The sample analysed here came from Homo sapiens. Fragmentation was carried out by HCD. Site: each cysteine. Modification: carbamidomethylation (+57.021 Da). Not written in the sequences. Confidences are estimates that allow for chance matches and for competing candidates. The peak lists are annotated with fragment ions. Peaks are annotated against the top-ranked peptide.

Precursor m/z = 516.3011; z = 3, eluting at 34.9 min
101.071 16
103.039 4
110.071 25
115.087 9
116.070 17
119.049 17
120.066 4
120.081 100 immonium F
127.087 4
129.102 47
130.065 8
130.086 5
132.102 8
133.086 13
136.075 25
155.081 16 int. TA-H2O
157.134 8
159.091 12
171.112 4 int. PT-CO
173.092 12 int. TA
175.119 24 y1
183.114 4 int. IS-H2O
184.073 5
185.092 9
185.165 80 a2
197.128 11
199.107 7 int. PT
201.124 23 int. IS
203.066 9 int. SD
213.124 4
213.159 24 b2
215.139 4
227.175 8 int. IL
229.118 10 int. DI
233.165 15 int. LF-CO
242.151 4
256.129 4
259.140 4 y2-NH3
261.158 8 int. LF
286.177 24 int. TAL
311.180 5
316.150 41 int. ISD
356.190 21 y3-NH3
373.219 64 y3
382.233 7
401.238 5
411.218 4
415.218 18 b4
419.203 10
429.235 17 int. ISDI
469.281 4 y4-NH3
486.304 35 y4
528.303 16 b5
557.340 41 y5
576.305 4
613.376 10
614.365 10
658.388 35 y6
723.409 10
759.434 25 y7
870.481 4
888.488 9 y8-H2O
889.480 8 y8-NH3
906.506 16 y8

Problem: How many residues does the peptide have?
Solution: A total of 14 residues.

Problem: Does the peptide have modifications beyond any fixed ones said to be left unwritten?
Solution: The answer is no.

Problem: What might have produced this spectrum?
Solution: VISDILFTTALPTR (confident)

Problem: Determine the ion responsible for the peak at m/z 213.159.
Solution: Ion b2 is the peak at m/z 213.159: the first 2 residues (VI), charge 1+.

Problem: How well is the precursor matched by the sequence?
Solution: Taking 516.2995 as the calculated m/z, the error equals +3.1 ppm.

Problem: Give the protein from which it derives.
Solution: G-protein coupled receptor 183 (GPR183, P32249), residues 74 to 87.

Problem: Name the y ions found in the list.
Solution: y1, y3, y4, y5, y6, y7 and y8.